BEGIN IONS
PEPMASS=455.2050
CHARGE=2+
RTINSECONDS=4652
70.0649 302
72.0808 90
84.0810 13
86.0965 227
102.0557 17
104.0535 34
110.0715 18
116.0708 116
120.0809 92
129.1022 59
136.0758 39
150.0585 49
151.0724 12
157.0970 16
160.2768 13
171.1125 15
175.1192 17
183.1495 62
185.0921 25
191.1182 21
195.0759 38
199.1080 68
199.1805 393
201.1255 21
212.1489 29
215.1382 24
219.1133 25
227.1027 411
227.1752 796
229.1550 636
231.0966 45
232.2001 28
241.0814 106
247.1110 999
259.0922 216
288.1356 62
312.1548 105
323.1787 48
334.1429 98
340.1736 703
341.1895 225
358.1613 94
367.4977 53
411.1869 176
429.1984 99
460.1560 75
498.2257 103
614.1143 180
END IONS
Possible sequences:
1. EEVAFSPM - high, 99%
Modified residues: none | Formula: C40H60N8O14S | Error: +0.5 ppm | Precursor neutral mass: 908.395 Da
Fragment annotation: y1 +M 150.0585; y2 +P 247.1110; y3 +S 334.1429; b2 +EE 259.0922; b3 +V 358.1613; b4 +A 429.1984; b2-18 241.0814; b4-18 411.1869; a1 102.0557; a2 231.0966; immonium P 70.0649; immonium V 72.0808; immonium M 104.0535; immonium F 120.0809

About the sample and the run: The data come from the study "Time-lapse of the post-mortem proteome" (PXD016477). In terms of species, the sample is from Mus musculus. Sample conditions: strain: CBB6F1; material: mandible (dentary); genotype: wild type; treatment: post-mortem at 21 °C; time: 24 h post-mortem. The digestion used trypsin. For these measurements the instrument was Q Exactive.